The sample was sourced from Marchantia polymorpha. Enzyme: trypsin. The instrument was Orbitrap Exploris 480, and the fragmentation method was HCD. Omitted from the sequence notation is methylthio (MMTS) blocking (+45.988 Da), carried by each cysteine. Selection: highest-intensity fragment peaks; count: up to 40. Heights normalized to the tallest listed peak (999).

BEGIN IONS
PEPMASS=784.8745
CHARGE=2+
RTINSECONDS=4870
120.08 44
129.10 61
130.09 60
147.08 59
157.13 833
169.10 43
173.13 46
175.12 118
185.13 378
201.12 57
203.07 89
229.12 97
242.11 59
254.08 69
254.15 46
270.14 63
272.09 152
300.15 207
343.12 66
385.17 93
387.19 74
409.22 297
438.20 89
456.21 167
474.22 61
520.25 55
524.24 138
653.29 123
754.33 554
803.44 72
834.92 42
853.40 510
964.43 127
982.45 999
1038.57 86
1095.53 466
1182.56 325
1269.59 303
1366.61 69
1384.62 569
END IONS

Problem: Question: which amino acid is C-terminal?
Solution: Arginine (R)

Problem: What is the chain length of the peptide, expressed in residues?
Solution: Number of residues: 14.

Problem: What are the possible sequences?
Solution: AIDSSIEVTEDSFR
Probability: 0.99
Also possible: none close

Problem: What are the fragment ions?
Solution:
y8	982.45
a2	157.13
y12	1384.62
y6	754.33
y7	853.40
y9	1095.53
b2	185.13
y10	1182.56
y11	1269.59
y3	409.22
b3	300.15
b5-H2O	456.21
y4	524.24
y8-H2O	964.43
y5	653.29
y1	175.12
int(ID)	229.12
int(DS)	203.07
b4	387.19
y12-H2O	1366.61
b5	474.22
int(SI)	201.12
int(SI-CO)	173.13
imm. F	120.08

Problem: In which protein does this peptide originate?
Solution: non-specific serine/threonine protein kinase (AXG93_2528s1250, A0A176WNW1), residues 1055 to 1068 (other genes whose proteins hold it: 1).

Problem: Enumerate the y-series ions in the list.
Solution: y1, y3, y4, y5, y6, y7, y8, y9, y10, y11 and y12.